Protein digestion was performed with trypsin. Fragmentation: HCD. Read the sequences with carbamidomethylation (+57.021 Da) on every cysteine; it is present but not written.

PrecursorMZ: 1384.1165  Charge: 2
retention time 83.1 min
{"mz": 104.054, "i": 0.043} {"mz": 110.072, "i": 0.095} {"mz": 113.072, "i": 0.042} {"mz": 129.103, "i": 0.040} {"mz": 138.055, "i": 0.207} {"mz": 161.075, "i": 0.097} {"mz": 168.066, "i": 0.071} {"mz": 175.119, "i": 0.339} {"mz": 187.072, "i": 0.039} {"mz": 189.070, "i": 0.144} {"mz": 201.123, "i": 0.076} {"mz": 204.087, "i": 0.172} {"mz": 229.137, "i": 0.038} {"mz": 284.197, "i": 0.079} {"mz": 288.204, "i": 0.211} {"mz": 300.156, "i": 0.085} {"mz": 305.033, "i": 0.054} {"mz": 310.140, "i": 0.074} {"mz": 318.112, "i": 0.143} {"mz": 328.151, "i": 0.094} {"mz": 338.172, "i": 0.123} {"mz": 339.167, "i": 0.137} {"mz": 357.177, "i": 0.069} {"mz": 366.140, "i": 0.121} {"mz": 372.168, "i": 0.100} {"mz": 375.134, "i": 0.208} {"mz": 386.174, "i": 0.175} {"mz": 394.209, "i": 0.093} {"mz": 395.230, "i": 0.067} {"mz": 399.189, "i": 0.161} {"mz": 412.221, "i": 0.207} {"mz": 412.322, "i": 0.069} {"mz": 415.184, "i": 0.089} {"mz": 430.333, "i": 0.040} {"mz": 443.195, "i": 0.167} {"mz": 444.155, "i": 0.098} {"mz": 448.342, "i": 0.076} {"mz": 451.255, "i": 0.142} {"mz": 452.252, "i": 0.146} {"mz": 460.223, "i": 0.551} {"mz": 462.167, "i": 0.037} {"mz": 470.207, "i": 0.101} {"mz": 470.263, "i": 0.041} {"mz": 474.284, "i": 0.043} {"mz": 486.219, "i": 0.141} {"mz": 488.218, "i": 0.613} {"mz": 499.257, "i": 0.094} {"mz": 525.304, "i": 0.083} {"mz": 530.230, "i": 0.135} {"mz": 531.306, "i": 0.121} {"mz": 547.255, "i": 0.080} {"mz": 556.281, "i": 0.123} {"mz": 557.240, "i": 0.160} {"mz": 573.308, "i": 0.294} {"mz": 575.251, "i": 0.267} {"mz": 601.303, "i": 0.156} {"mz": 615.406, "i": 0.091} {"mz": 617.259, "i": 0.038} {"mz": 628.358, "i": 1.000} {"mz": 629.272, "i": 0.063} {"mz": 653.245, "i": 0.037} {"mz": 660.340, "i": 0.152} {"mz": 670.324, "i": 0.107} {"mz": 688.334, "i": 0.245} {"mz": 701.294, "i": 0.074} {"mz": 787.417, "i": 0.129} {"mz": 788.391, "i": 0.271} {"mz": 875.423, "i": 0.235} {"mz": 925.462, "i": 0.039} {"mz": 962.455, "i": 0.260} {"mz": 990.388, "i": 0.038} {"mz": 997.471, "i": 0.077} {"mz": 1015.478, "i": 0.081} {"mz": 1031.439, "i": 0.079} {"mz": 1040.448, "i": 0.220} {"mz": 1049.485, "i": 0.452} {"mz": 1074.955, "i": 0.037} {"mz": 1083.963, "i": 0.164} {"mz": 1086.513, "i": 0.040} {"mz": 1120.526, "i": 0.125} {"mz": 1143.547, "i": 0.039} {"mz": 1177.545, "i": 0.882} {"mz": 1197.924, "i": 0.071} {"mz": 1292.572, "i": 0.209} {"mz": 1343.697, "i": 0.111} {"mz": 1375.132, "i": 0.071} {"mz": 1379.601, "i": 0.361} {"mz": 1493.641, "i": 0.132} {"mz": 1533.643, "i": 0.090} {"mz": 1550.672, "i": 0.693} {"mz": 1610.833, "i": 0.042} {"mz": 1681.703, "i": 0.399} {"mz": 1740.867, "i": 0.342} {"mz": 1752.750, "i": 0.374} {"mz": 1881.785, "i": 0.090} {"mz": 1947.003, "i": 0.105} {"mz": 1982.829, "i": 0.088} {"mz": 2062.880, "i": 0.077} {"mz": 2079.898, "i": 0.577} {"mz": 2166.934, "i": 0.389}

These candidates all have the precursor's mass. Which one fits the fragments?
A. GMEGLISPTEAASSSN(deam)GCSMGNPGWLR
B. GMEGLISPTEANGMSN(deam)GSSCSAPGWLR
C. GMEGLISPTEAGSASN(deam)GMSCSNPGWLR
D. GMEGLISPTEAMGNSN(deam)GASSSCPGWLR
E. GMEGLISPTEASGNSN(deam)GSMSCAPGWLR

D fits best.

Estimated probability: 99%
Ions assigned:
628.358	y5
1177.545	y11
1550.672	y15
488.218	b5
2079.898	y20
460.223	a5
1049.485	y9
1681.703	y16
2166.934	y21
1752.750	y17
1379.601	y13
175.119	y1
573.308	a6
788.391	y6
962.455	y8
688.334	b7
875.423	y7
1040.448	y20^2+
288.204	y2
1292.572	y12
375.134	b4
1083.963	y21^2+
399.189	internal-PTEA
601.303	b6
660.340	a7
189.070	b2
318.112	b3
530.230	internal-PTEAM
1493.641	y14
1120.526	y10
531.306	y4
670.324	b7-H2O
470.207	b5-H2O
161.075	a2
328.151	internal-PTE
1533.643	y15-NH3
1881.785	y18
415.184	internal-SPTE
1982.829	y19
300.156	internal-EGL
1015.478	b10
1031.439	y20-H2O^2+
284.197	internal-GLI
997.471	b10-H2O
2062.880	y20-NH3
201.123	internal-IS
310.140	internal-PTE-H2O
104.054	M immonium
474.284	y3
1086.513	b11
187.072	internal-EG
1074.955	y21-H2O^2+